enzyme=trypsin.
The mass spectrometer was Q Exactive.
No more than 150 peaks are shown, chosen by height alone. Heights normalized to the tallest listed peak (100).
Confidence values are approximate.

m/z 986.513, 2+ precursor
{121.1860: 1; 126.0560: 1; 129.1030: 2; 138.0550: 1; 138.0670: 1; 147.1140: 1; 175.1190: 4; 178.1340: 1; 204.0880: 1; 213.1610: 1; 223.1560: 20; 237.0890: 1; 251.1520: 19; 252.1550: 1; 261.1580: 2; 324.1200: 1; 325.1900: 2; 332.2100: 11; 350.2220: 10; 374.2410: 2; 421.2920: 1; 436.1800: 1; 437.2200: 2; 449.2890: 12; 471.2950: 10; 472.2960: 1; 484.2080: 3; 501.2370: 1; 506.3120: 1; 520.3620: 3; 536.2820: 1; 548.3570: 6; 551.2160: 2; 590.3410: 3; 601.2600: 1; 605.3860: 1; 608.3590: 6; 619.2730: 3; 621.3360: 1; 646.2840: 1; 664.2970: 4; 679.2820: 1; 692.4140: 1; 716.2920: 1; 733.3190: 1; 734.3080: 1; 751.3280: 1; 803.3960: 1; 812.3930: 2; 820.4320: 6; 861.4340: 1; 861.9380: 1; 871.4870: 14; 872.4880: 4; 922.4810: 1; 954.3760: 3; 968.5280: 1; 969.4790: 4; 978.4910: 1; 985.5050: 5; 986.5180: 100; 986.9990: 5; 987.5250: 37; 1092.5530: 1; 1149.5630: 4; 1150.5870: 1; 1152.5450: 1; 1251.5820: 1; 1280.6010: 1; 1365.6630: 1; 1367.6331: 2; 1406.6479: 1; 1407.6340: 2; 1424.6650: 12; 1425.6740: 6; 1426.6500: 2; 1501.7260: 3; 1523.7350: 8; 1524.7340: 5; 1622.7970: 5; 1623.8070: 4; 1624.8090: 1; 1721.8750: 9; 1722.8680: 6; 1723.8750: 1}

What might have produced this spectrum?
HIVVVGSMGGTNPDHPLNK
Certainty: secure
Lower-ranked matches: nothing close

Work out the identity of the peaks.
147.1140,y1
261.1580,y2
374.2410,y3
471.2950,y4
608.3590,y5
820.4320,y7
1092.5530,y10
1149.5630,y11
1280.6010,y12
1367.6331,y13
1424.6650,y14
1523.7350,y15
1622.7970,y16
1721.8750,y17
861.4340,y17(2+)
251.1520,b2
350.2220,b3
449.2890,b4
548.3570,b5
605.3860,b6
692.4140,b7
1501.7260,b15
129.1030,y1-H2O
803.3960,y7-NH3
1406.6479,y14-H2O
1407.6340,y14-NH3
332.2100,b3-H2O
223.1560,a2
421.2920,a4
520.3620,a5
986.5180,parent(2+)
213.1610,IV internal
325.1900,PLN internal
252.1550,b2 M+1
472.2960,y4 M+1
861.9380,y17(2+) M+1
1425.6740,y14 M+1
1524.7340,y15 M+1
1623.8070,y16 M+1
1624.8090,y16 M+2
1722.8680,y17 M+1
1723.8750,y17 M+2